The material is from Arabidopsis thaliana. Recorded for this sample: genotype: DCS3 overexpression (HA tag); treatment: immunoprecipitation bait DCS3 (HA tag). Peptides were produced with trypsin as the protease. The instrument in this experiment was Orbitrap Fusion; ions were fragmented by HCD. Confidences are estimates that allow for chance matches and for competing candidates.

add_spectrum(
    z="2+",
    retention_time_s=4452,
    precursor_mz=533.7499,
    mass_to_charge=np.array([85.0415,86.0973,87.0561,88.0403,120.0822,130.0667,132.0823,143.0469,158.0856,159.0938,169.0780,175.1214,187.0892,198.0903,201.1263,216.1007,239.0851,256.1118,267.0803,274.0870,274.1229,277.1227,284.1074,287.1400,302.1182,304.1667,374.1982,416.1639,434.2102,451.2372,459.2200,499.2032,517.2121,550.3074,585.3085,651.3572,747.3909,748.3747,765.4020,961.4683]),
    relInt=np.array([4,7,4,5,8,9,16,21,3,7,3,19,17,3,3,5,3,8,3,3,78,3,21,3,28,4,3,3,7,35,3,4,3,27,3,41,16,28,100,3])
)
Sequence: DWNTVFER
Certainty: 99%
Also possible: none in contention
Modified residues: none
Mass error: -2.5 ppm
Share of listed intensity explained: 81%
Bonds covered: 6 of 7
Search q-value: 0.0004
Residues whose order the peaks leave open: D1-W2
Peaks accounted for: 87.0561 (immonium N) | 88.0403 (a1) | 120.0822 (immonium F) | 159.0938 (immonium W) | 175.1214 (y1) | 198.0903 (int NT-18) | 201.1263 (int TV) | 216.1007 (int NT) | 274.1229 (a2) | 277.1227 (int FE) | 284.1074 (b2-18) | 287.1400 (y2-17) | 302.1182 (b2) | 304.1667 (y2) | 374.1982 (y6-18^2+) | 416.1639 (b3) | 434.2102 (y3-17) | 451.2372 (y3) | 499.2032 (b4-18) | 517.2121 (b4) | 550.3074 (y4) | 651.3572 (y5) | 747.3909 (y6-18) | 748.3747 (y6-17) | 765.4020 (y6)